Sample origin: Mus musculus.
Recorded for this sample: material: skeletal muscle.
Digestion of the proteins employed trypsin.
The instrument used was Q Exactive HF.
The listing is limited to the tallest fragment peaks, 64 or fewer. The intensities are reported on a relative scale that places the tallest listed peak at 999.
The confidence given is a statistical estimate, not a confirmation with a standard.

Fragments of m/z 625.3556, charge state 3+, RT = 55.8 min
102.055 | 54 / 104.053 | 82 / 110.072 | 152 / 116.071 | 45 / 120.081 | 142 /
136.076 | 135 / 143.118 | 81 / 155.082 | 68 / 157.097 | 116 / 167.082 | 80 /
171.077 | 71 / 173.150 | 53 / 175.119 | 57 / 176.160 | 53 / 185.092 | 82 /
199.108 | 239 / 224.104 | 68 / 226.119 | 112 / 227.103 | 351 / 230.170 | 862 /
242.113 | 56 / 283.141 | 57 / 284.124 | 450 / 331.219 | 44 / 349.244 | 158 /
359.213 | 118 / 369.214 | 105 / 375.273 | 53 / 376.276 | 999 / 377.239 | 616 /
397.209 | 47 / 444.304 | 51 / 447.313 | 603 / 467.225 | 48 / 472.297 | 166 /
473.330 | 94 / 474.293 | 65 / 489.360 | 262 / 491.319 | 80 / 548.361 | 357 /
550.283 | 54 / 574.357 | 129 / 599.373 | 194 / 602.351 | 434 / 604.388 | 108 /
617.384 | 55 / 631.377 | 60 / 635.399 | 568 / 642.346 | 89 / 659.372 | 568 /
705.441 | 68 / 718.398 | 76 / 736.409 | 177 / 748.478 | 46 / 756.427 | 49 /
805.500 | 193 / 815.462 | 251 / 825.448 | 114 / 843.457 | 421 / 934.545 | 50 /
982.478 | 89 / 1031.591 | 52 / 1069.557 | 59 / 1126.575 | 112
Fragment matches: 376.276 [y1] | 230.170 [intact tag] | 377.239 [b1] | 447.313 [y2] | 635.399 [y4] | 659.372 [b4] | 284.124 [PEG internal] | 602.351 [b3] | 843.457 [b6] | 548.361 [y3] | 227.103 [PE internal] | 815.462 [a6] | 199.108 [PE-CO internal] | 805.500 [y6] | 349.244 [a1] | 120.081 [Imm-F] | 574.357 [a3] | 157.097 [PS-CO internal] | 825.448 [b6-H2O] | 226.119 [PQ internal] | 1126.575 [b9] | 642.346 [b4-NH3] | 185.092 [PS internal] | 167.082 [PS-H2O internal] | 224.104 [GPS-H2O internal] | 155.082 [GP internal] | 474.293 [b2] | 631.377 [a4] | 1069.557 [b8] | 283.141 [PQG internal] | 242.113 [GPS internal] | 617.384 [y4-H2O] | 102.055 [Imm-E] | 1031.591 [y8] | 934.545 [y7] | 756.427 [b5] | 467.225 [PQGPS internal] | 397.209 [PEGL internal] | 748.478 [y5]
First choice: [+229.1629]-FPQGPSPEGLSTAK[+229.1629] - confident, 99%
Intensity explained: 78%
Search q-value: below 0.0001
Protein's organism: Mus musculus
Neutral mass: 1873.045 Da
Stretches of unproven order: none